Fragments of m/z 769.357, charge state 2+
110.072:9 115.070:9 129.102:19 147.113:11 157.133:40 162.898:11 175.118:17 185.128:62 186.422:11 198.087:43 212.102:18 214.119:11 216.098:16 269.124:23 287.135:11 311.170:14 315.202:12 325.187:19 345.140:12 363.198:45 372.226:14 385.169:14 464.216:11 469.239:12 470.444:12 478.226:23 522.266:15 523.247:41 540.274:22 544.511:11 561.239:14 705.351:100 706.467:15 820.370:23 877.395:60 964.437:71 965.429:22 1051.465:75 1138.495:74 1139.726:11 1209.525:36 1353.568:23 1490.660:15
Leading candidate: LAGSASSSGN(+0.98)GAVDTSR (prob. 0.99)
Calculated mass: 1536.7016 Da; Intensity explained: 67%; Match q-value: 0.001; Protein: Uncharacterized protein (D9Q98_007009, A0A9D4YUI9); Location: 27-43; Organism: Chlorella vulgaris
Annotation: 157.133 [a2] | 175.118 [y1] | 185.128 [b2] | 198.087 [AGS-H2O internal] | 216.098 [AGS internal] | 287.135 [AGSA internal] | 311.170 [b4-H2O] | 363.198 [y3] | 469.239 [b6-H2O] | 478.226 [y4] | 561.239 [y12-NH3²⁺] | 705.351 [y7] | 820.370 [y8] | 877.395 [y9] | 964.437 [y10] | 1051.465 [y11] | 1138.495 [y12] | 1209.525 [y13] | 1353.568 [y15]

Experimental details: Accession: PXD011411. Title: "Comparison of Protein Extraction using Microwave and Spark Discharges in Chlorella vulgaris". The material is from Chlorella vulgaris. The sample: material: whole cells; treatment: spark discharge; extract: pellet; time: directly processed. Peptides were produced with trypsin as the protease. Fragment spectra were generated by HCD and measured on Q Exactive.